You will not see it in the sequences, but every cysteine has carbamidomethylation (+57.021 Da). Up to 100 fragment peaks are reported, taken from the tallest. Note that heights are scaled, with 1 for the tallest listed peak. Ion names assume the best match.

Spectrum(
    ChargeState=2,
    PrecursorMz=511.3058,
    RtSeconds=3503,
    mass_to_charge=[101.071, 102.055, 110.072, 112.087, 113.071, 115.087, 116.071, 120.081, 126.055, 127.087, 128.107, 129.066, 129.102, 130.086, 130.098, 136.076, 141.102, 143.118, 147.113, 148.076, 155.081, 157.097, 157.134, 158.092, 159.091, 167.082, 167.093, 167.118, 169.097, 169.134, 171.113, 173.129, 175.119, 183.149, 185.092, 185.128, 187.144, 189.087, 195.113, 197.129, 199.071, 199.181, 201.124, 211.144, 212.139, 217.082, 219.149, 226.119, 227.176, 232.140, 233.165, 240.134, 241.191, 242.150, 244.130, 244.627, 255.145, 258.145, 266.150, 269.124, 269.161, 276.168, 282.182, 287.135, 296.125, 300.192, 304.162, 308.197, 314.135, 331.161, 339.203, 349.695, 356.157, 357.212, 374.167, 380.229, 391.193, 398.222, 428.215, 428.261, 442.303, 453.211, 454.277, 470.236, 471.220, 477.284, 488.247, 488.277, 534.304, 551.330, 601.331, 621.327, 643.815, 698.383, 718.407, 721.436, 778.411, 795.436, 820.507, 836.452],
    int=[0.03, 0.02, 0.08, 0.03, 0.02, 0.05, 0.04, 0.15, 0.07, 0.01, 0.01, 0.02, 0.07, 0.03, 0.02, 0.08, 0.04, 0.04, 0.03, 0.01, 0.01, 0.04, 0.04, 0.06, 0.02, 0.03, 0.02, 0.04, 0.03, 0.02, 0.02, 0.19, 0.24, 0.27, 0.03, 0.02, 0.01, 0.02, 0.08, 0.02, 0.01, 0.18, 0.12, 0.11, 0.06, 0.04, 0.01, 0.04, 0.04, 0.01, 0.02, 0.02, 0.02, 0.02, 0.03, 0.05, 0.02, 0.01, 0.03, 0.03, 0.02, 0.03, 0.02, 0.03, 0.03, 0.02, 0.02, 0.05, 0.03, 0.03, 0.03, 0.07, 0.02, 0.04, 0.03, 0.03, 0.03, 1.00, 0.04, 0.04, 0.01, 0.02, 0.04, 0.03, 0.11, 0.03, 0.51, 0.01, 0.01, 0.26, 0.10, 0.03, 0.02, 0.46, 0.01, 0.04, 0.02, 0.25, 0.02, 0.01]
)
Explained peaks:
m/z 175.119: y1
m/z 304.162: y2
m/z 391.193: y3
m/z 488.247: y4
m/z 244.627: y4^2
m/z 601.331: y5
m/z 698.383: y6
m/z 349.695: y6^2
m/z 795.436: y7
m/z 398.222: y7^2
m/z 227.176: b2
m/z 158.092: y1-17
m/z 287.135: y2-17
m/z 374.167: y3-17
m/z 470.236: y4-18
m/z 471.220: y4-17
m/z 778.411: y7-17
m/z 199.181: a2
m/z 157.097: int PS-28
m/z 167.082: int PS-18
m/z 167.118: int PP-28
m/z 183.149: int IP-28
m/z 185.092: int PS
m/z 189.087: int SE-28
m/z 195.113: int PP
m/z 199.071: int SE-18
m/z 211.144: int IP
m/z 217.082: int SE
m/z 296.125: int PSE-18
m/z 308.197: int IPP
m/z 314.135: int PSE
m/z 621.327: int PPLPSE
m/z 102.055: immonium E
m/z 112.087: immonium R-17
Candidate: LIPPLPSER 99%
Modifications: none; Elemental formula: C47H80N12O13; Calculated mass: 1020.5968 Da; Bonds covered: 7 of 8; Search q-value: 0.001; From protein: Api5-prov protein, putative (Bm10134, A0A0H5S7N7); Location: 313-321

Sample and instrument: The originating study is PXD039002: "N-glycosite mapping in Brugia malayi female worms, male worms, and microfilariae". Derived from Brugia malayi. Digestion of the proteins employed trypsin. Note that the data were acquired on Q Exactive with HCD fragmentation.